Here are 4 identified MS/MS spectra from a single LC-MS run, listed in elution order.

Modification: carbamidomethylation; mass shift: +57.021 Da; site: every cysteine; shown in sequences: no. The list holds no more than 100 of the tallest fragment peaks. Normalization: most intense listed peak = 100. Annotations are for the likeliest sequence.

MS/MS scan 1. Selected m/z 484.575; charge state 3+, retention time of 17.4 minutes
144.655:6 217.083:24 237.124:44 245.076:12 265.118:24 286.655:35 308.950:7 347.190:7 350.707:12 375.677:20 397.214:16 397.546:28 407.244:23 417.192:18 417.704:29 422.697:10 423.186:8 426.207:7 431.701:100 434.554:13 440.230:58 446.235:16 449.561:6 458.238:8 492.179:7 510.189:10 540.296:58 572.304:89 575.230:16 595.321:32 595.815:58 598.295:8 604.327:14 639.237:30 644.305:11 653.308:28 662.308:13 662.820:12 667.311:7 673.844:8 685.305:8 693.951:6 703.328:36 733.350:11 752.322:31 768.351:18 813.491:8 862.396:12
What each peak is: 347.190 y3 +AEK; 572.304 y5 +PQ; 286.655 y5^2+; 350.707 y6^2+ +K; 813.491 y7 +L; 407.244 y7^2+; 540.296 y9^2+ +HE; 604.327 y10^2+ +Q; 446.235 y11^3+ +E; 245.076 b2 +DE; 510.189 b4 +QH; 639.237 b5 +E; 752.322 b6 +L; 653.308 b11^2+; 595.321 y10-H2O^2+; 595.815 y10-NH3^2+; 492.179 b4-H2O; 862.396 b7-H2O; 431.701 b7-H2O^2+; 644.305 b11-H2O^2+; 217.083 a2
Call: DEQHELKPQAEK
Match probability: 99%
Formula: C61H98N18O23
Share of listed intensity explained: 58%
Bonds covered: 9 of 11
Source protein: Ring-exported protein 1 (PF3D7_0935900, Q8I2G1)
Measured neutral mass: 1450.703 Da

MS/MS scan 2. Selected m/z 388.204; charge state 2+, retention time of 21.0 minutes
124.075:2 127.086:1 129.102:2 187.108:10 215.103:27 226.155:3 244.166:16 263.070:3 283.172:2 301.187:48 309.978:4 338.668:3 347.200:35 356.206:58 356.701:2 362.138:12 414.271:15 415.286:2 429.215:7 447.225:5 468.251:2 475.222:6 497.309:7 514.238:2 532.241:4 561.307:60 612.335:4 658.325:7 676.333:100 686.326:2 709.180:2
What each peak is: 244.166 y2 +PK; 301.187 y3 +G; 414.271 y4 +L; 561.307 y5 +M(+15.99); 676.333 y6 +D; 338.668 y6^2+; 215.103 b2 +VD; 362.138 b3 +M(+15.99); 475.222 b4 +L; 532.241 b5 +G; 129.102 y1-H2O; 226.155 y2-H2O; 497.309 y5-CH4SO; 612.335 y6-CH4SO; 658.325 y6-H2O; 514.238 b5-H2O; 187.108 a2; 447.225 a4; 356.206 parent-CH4SO^2+; 263.070 DM(+15.99) internal
Call: VDM(+15.99)LGPK
Match probability: 99%
Formula: C33H58N8O11S
Share of listed intensity explained: 87%
Bonds covered: 5 of 6
Source protein: Serine-repeat antigen protein 6 (SERA6, Q9TY96)
Measured neutral mass: 774.393 Da

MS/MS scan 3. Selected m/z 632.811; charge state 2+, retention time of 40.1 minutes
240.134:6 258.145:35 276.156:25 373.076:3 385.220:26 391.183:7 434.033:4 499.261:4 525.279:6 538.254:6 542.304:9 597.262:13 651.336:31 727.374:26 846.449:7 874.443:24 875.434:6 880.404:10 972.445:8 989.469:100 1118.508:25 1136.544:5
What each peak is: 276.156 y2 +EK; 391.183 y3 +D; 538.254 y4 +F; 651.336 y5 +L; 880.404 y7 +ND; 385.220 b3 +RID; 499.261 b4 +N; 727.374 b6 +DL; 874.443 b7 +F; 989.469 b8 +D; 1118.508 b9 +E; 258.145 y2-H2O; 597.262 b5-NH3; 972.445 b8-NH3; 846.449 a7
Call: RIDNDLFDEK
Match probability: 99%
Formula: C54H85N15O20
Share of listed intensity explained: 90%
Bonds covered: 7 of 9
Source protein: Eukaryotic translation initiation factor 3 subunit C (PF3D7_1206200, Q8I5Y3)
Measured neutral mass: 1263.607 Da

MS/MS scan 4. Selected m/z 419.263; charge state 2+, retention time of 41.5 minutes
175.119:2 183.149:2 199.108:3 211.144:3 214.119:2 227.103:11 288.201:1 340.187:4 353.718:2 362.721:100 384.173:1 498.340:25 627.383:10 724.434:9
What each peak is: 175.119 y1 +R; 288.201 y2 +I; 498.340 y4 +PI; 627.383 y5 +E; 724.434 y6 +P; 362.721 y6^2+; 211.144 b2 +IP; 340.187 b3 +E; 353.718 y6-H2O^2+; 183.149 a2; 199.108 PE-CO internal; 227.103 PE internal
Call: IPEPIIR
Match probability: 95%
Formula: C39H68N10O10
Share of listed intensity explained: 98%
Bonds covered: 5 of 6
Source protein: Antigen 332, DBL-like protein (PF3D7_1149000, Q8IHN4)
Measured neutral mass: 836.511 Da

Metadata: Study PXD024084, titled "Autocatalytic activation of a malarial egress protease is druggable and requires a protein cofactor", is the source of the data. The material is from Plasmodium falciparum 3D7. The study examines how the malaria parasite egress protease SERA6 is activated at egress. Internally HA-tagged SERA6 (SERA6-mTAP) was immunoprecipitated from schizonts sampled over the course of egress. Coomassie-stained gel bands were analysed by peptide mapping to define the processed SERA6 species and co-purifying proteins. The digesting enzyme was trypsin. Tandem mass spectra were obtained on Orbitrap Fusion Lumos by means of CID fragmentation.